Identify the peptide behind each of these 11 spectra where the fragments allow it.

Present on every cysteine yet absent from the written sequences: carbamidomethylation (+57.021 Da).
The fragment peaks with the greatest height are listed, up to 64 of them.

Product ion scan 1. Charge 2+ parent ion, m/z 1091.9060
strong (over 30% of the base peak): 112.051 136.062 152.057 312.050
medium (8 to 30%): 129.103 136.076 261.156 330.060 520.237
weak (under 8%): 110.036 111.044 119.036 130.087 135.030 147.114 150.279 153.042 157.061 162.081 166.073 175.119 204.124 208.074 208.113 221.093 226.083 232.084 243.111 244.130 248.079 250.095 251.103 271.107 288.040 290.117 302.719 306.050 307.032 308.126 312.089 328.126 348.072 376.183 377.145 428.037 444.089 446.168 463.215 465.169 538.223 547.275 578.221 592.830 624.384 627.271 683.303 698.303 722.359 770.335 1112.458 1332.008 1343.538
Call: YGSSNS(ph)YGSSNNNSYGSDNK via the M+1 peak 45%; or YGSSNSY(ph)GSSNNNSYGSDNK via the M+1 peak 15%; or YGSS(ph)NSYGSSNNNSYGSDNK via the M+1 peak 10%; or YGSSNSYGSS(ph)NNNSYGSDNK via the M+1 peak 10%; or anything else 20%
Assignments (best match):
mz,ion
129.103,y1-18
520.237,y5
136.076,imm Y
261.156,y2
770.335,y7
221.093,b2
147.114,y1
683.303,y6
308.126,b3
463.215,y4
244.130,y2-17
290.117,b3-18
376.183,y3
1112.458,y10
130.087,y1-17
1343.538,y13
578.221,b6-98
377.145,b4-18

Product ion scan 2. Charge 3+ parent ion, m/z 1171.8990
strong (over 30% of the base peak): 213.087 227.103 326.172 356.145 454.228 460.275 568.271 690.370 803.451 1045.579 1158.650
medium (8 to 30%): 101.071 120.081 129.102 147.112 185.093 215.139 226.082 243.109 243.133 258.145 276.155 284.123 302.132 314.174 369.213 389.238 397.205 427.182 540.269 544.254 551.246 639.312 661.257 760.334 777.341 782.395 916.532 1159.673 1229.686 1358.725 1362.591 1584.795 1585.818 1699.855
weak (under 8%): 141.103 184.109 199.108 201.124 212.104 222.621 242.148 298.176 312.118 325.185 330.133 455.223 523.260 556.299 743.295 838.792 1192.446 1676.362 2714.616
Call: none found

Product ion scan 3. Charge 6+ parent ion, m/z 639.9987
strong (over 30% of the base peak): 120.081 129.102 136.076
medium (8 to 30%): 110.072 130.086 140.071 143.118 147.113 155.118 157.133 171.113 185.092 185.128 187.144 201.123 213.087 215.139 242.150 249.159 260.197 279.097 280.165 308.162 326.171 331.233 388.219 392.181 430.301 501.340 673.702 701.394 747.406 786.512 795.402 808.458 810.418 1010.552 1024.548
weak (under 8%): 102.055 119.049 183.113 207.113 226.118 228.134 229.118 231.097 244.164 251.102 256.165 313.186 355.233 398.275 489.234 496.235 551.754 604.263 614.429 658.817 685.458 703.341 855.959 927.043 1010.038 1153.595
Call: ETLYDLEDKIN(deam)FSVFPGHQGGPHNHTITALAVALK via the M+1 peak 30%; or ETLYDLEDKINFSVFPGHQGGPHNHTITALAVALK via the M+2 peak 30%; or ETLYDLEDKINFSVFPGHQGGPHN(deam)HTITALAVALK via the M+1 peak 20%; or ETLYDLEDKINFSVFPGHQ(deam)GGPHNHTITALAVALK via the M+1 peak 5%
Protein's organism: Neurospora crassa
Assignments (best match):
mz,ion
120.081,imm F
136.076,imm Y
129.102,y1-18
201.123,int(DL-28)
185.128,int(AL)
110.072,imm H
147.113,y1
157.133,int(AL-28)
331.233,y3
187.144,int(TL-28)
501.340,y5
213.087,b2-18
242.150,int(AVA)
143.118,int(AV-28)
260.197,y2
786.512,y8
326.171,b3-18
215.139,int(TL)
279.097,int(YD)
171.113,int(AV)
130.086,y1-17
430.301,y4
392.181,int(LYD)
673.702,y20(3+)
102.055,a1
614.429,y6
229.118,int(DL)
604.263,b5-18
489.234,b4-18
231.097,b2
251.102,int(YD-28)
1010.038,y20(2+)
355.233,int(ALAV)
685.458,y7
256.165,int(ALA)
855.959,y17-17(2+)

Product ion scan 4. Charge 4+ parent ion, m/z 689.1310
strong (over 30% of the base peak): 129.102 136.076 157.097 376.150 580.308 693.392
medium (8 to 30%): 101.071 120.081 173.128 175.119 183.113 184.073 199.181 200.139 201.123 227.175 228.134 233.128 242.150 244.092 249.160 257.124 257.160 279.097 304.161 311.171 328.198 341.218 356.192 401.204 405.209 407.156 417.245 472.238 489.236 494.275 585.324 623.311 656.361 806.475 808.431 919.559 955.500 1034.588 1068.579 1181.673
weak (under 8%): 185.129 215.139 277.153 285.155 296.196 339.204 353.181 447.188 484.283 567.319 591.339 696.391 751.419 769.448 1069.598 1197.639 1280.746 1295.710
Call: GVAGAGVLSIYDQLQVLLFGKAFKGGSG via the M+1 peak 85%; or anything else 15%
Calculated mass: 2751.4960 Da | Backbone bonds with an ion: 13 of 27 | Protein's organism: Neurospora crassa
Assignments:
mz,ion
129.102,a2
136.076,imm Y
157.097,b2
955.500,y10
808.431,y9
328.198,a5
244.092,int(DQ)
120.081,imm F
173.128,int(LS-28)
405.209,y5
228.134,b3
1068.579,y11
1181.673,y12
183.113,int(LS-18)
242.150,int(QL)
407.156,int(YDQ)
201.123,int(LS)
257.124,int(AGAG)
341.218,int(LQV)
356.192,b5
494.275,b7-18
623.311,y7
101.071,imm Q
279.097,int(YD)
249.160,int(IY-28)
200.139,a3
199.181,int(LL-28)
257.160,a4
227.175,int(LL)
285.155,b4
1295.710,b26(2+)
696.391,y14-17(2+)
1280.746,y13
751.419,y8
277.153,int(IY)
591.339,y12(2+)

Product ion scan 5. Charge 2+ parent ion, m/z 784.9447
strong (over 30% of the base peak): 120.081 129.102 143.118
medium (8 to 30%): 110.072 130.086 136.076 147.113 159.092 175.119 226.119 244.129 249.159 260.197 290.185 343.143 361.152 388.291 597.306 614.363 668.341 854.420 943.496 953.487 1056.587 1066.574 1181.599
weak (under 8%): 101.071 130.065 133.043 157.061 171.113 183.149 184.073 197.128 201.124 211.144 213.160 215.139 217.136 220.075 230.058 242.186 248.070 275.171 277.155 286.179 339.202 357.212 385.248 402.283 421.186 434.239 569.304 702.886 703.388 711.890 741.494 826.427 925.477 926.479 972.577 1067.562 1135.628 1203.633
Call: GSFK(me)YAWVLDKLK 85%; or anything else 15%
Calculated mass: 1567.8762 Da | Precursor mass error: -0.9 ppm | Backbone bonds with an ion: 9 of 12 | Protein's organism: Neurospora crassa
Assignments:
mz,ion
129.102,y1-18
120.081,imm F
668.341,b6
854.420,b7
147.113,y1
953.487,b8
136.076,imm Y
597.306,b5
260.197,y2
1181.599,b10
388.291,y3
130.086,y1-17
1066.574,b9
159.092,imm W
242.186,y2-18
569.304,a5
711.890,b12(2+)
434.239,b4
703.388,b12-18(2+) 13C
702.886,b12-18(2+)
421.186,int(YAW)
826.427,a7
357.212,int(LDK)

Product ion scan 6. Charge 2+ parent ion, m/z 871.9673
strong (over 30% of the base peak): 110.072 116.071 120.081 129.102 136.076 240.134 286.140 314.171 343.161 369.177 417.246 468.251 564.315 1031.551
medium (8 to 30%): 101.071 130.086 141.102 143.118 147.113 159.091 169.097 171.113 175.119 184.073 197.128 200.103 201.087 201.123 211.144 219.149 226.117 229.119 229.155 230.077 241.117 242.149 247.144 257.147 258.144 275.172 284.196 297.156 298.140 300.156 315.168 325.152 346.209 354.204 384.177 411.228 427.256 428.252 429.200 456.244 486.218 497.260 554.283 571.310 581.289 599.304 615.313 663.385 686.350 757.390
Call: GDLGIE(me)IPAAEVFAAQK 90%
Calculated mass: 1741.9251 Da | Precursor mass error: -2.9 ppm | Backbone bonds with an ion: 11 of 16 | Protein's organism: Neurospora crassa
Assignments:
mz,ion
1031.551,y10
120.081,imm F
369.177,int(PAAE)
129.102,y1-18
343.161,b4
564.315,y5
314.171,int(GIE(me))
240.134,int(PAA)
417.246,y4
286.140,b3
599.304,b6
428.252,a5
615.313,int(PAAEVF)
147.113,y1
325.152,b4-18
101.071,imm Q
427.256,int(LGIE(me))
346.209,y3
571.310,a6
258.144,a3
284.196,int(LGI)
130.086,y1-17
315.168,a4
300.156,int(AEV)
456.244,b5
663.385,y6
581.289,b6-18
354.204,int(E(me)IP)
275.172,y2

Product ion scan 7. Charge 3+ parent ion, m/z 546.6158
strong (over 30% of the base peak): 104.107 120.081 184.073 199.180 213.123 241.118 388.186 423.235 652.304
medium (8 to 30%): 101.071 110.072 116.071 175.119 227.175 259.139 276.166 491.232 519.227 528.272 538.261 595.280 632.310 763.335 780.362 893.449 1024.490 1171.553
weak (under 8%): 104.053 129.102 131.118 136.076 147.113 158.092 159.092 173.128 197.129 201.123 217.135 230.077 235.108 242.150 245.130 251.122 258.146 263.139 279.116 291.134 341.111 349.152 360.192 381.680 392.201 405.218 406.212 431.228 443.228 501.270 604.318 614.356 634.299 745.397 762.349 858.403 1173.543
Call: IIPE(me)FMLQGGDFTR 90%
Calculated mass: 1636.8283 Da | Precursor mass error: -1.7 ppm | Backbone bonds with an ion: 11 of 13 | Protein's organism: Neurospora crassa
Assignments:
mz,ion
199.180,a2
652.304,y6
241.118,int(PE(me))
388.186,int(PE(me)F)
423.235,y3
213.123,int(PE(me)-28)
120.081,imm F
175.119,y1
763.335,y7-17
519.227,int(PE(me)FM)
780.362,y7
893.449,y8
101.071,imm Q
595.280,y5
1171.553,y10
227.175,b2
632.310,int(PE(me)FML)
276.166,y2
1024.490,y9
538.261,y4
259.139,y2-17
104.053,imm M
279.116,int(FM)
381.680,y7-18(2+)
158.092,y1-17
762.349,y7-18
501.270,int(IPE(me)F)
251.122,int(FM-28)
217.135,int(ML-28)
614.356,b5
242.150,int(LQ)
406.212,y3-17
230.077,int(GGD)
291.134,int(E(me)F)
263.139,int(E(me)F-28)
245.130,int(ML)
745.397,b6
392.201,int(FML)
634.299,y6-18

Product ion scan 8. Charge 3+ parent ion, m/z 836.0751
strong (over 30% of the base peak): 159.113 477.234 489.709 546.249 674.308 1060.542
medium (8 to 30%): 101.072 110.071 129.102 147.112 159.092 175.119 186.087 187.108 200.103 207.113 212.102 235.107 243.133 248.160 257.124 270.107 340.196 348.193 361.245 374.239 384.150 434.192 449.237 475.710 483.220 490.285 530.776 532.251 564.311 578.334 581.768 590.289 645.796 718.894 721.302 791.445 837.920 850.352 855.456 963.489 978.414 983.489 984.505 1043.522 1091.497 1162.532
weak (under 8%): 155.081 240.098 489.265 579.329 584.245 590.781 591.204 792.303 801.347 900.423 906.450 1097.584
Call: unidentified

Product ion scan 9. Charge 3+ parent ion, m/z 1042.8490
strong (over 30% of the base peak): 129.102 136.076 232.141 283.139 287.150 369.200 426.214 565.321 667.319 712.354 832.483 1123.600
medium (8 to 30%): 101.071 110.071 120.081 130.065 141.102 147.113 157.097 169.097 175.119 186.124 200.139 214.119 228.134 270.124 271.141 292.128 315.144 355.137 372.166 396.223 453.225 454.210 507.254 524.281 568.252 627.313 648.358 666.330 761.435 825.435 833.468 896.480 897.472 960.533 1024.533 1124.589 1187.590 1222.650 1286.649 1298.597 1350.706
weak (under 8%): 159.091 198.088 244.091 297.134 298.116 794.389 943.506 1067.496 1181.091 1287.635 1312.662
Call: QWGVNVQCLSGSPANLQVYQAIM(ox)PVHGR via the M+1 peak 50%; or QWGVNVQCLSGSPAN(deam)LQVYQAIM(ox)PVHGR 30%; or QWGVNVQCLSGSPANLQ(deam)VYQAIM(ox)PVHGR 5%
Protein's organism: Neurospora crassa
Assignments (best match):
mz,ion
565.321,y5
667.319,b6-17
1123.600,y10-64
283.139,int(PAN)
129.102,int(GV-28)
232.141,y2
712.354,y6
136.076,imm Y
287.150,a2
832.483,y8-64
369.200,y3
648.358,y6-64
1187.590,y10
896.480,y8
271.141,int(GVN)
175.119,y1
568.252,b5-17
1024.533,y9
454.210,b4-17
355.137,b3-17
960.533,y9-64
825.435,y7
101.071,a1
761.435,y7-64
396.223,int(PANL)
524.281,int(PANLQ)
315.144,b2
228.134,int(VQ)
292.128,int(YQ)
110.071,imm H
372.166,b3
666.330,b6-18
169.097,int(PA)
1286.649,y11
157.097,int(GV)
453.225,b4-18
200.139,int(VQ-28)
214.119,int(VN)
186.124,int(VN-28)
141.102,int(PA-28)
1298.597,b12-18
1067.496,b9-18
159.091,imm W
297.134,b2-18
794.389,b7-18
298.116,b2-17

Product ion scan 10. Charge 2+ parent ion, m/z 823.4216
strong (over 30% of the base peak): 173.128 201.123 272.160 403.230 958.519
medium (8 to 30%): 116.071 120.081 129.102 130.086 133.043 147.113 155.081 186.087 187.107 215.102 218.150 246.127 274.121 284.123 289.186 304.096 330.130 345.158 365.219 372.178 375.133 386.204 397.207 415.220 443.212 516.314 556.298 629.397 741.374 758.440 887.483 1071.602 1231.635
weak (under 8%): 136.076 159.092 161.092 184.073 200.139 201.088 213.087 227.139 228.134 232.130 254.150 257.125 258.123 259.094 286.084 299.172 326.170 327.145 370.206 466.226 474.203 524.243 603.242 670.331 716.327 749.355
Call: SIAE(me)CLAEELINAAK 90%
Calculated mass: 1644.8393 Da | Precursor mass error: -6.5 ppm | Backbone bonds with an ion: 13 of 14 | Protein's organism: Neurospora crassa
Assignments:
mz,ion
173.128,a2
201.123,b2
272.160,b3
403.230,y4
958.519,y9
375.133,int(AE(me)C)
215.102,int(AE(me))
133.043,imm C(cam)
516.314,y5
187.107,int(AE(me)-28)
887.483,y8
218.150,y2
1071.602,y10
246.127,int(CL-28)
345.158,int(CLA)
147.113,y1
289.186,y3
758.440,y7
629.397,y6
443.212,int(LAEE)
1231.635,y11
330.130,int(AEE)
304.096,int(E(me)C)
397.207,b4-18
129.102,y1-18
415.220,b4
386.204,y4-17
274.121,int(CL)
372.178,int(EEL)
186.087,int(NA)
130.086,y1-17
299.172,int(INA)
201.088,int(AE)
259.094,int(EE)
254.150,b3-18
228.134,int(IN)
370.206,int(INAA)
200.139,y2-18
257.125,int(NAA)
286.084,int(E(me)C-18)
474.203,int(CLAE)

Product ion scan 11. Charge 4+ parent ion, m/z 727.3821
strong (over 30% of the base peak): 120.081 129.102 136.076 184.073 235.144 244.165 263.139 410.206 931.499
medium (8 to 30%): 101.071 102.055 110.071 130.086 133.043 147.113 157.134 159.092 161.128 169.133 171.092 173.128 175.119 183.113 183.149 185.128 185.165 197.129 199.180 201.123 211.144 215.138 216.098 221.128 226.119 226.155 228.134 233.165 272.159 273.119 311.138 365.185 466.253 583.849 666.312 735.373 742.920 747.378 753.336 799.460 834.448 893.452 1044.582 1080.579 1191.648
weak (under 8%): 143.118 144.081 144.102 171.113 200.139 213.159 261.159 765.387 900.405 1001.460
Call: VDVHQSVQCQQLALALRDEVVDLE(me)K 30%; or anything else 70%
Assignments:
mz,ion
129.102,y1-18
147.113,y1
110.071,imm H
101.071,imm Q
130.086,y1-17
666.312,b6
893.452,b8
799.460,y14(2+)
742.920,y13(2+)
133.043,imm C(cam)
102.055,imm E
272.159,y2-18
226.119,b4(2+)
747.378,b7-18
765.387,b7

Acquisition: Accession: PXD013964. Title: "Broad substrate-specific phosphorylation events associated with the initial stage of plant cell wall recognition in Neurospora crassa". Source organism: Neurospora crassa. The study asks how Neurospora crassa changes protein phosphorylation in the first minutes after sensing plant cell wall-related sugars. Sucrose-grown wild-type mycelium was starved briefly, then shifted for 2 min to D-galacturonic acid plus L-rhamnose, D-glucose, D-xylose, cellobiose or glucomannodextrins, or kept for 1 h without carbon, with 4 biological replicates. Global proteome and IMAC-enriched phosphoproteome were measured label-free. The digestion used trypsin. Measured on Q Exactive.